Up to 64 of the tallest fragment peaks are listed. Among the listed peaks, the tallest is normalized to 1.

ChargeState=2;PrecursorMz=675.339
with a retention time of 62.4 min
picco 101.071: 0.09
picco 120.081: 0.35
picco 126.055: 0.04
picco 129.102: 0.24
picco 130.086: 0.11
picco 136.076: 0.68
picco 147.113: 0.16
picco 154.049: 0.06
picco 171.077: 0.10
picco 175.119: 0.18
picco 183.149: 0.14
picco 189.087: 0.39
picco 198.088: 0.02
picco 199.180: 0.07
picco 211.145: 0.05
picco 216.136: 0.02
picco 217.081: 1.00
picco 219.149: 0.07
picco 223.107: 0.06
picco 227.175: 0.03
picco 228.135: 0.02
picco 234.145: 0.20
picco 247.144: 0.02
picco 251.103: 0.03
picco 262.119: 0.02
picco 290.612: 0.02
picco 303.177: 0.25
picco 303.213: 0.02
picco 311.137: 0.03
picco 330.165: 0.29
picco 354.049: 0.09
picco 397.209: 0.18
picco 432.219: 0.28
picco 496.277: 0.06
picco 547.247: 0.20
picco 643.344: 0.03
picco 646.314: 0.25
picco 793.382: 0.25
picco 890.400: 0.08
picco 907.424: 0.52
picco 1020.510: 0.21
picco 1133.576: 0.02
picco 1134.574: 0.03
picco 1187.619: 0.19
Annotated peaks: 175.12 y1, 303.18 y2, 432.22 y3, 547.25 y4, 646.31 y5, 793.38 y6, 907.42 y7, 1020.51 y8, 217.08 b2, 330.17 b3, 890.40 y7-NH3, 189.09 a2, 199.18 int(LL-CO), 219.15 int(FV-CO), 227.18 int(LL), 228.14 int(LN), 247.14 int(FV), 262.12 int(NF), 101.07 Q immonium, 120.08 F immonium
Best match: SELLNFVDEQR
Confidence: 99%
Modified residues: none
Chemical formula: C58H92N16O21
Explained intensity: 64%
Observed mass: 1348.663 Da
Order not fixed by the main ion series: S1-E2

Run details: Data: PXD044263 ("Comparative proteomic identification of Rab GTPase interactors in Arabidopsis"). In terms of species, the sample is from Arabidopsis thaliana. Liquid-grown seedling roots treated with NAA; DTSSP crosslinking, microsome solubilisation in CHAPS, anti-GFP magnetic bead co-IP; short SDS-PAGE, in-gel trypsin digestion; C18 nanoLC 60 min gradient, Q Exactive HF, top-12 HCD. Recorded for this sample: strain: Col-0; material: roots; treatment: naphthyl acetic acid; dose: 5 µM; time: 3 days after treatment (17 days growth); medium: 0.3x Murashige and Skoog, 1% sucrose, liquid; extract: anti-GFP co-immunoprecipitation of crosslinked microsomes. The digest was prepared with trypsin.